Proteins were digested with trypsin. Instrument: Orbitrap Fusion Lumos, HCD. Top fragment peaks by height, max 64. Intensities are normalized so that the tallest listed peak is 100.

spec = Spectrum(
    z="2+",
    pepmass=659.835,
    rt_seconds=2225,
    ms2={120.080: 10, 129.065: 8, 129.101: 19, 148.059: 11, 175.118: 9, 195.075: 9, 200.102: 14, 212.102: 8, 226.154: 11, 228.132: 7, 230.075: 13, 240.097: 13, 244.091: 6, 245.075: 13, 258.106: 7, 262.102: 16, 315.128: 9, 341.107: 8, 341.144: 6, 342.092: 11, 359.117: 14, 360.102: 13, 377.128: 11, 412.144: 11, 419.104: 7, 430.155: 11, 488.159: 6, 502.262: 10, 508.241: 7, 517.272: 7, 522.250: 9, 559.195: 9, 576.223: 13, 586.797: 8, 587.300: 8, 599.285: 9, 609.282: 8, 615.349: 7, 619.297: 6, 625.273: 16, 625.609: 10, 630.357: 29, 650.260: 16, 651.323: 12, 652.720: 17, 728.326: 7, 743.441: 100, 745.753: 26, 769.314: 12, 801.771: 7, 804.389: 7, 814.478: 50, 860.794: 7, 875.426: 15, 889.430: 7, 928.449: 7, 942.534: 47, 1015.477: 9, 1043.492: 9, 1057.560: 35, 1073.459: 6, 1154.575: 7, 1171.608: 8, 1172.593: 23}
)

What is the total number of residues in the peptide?
11 residues.

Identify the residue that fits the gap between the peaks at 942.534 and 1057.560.
Here the gap is 115.026, a match for aspartate (D) with its residue mass of 115.027.

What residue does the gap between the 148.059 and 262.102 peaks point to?
The residue matching the gap of 114.043 is asparagine (N), residue mass 114.043.

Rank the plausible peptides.
- KPYQLIAQDNE (prob. 99%)

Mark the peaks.
mz,ion
148.059,y1
262.102,y2
377.128,y3
576.223,y5
226.154,b2
517.272,b4
630.357,b5
743.441,b6
814.478,b7
942.534,b8
1057.560,b9
1171.608,b10
244.091,y2-H2O
245.075,y2-NH3
359.117,y3-H2O
360.102,y3-NH3
488.159,y4-NH3
559.195,y5-NH3
1154.575,b10-NH3
651.323,parent-NH3(2+)
200.102,internal-AQ
230.075,internal-DN
315.128,internal-AQD
502.262,internal-PYQL
615.349,internal-PYQLI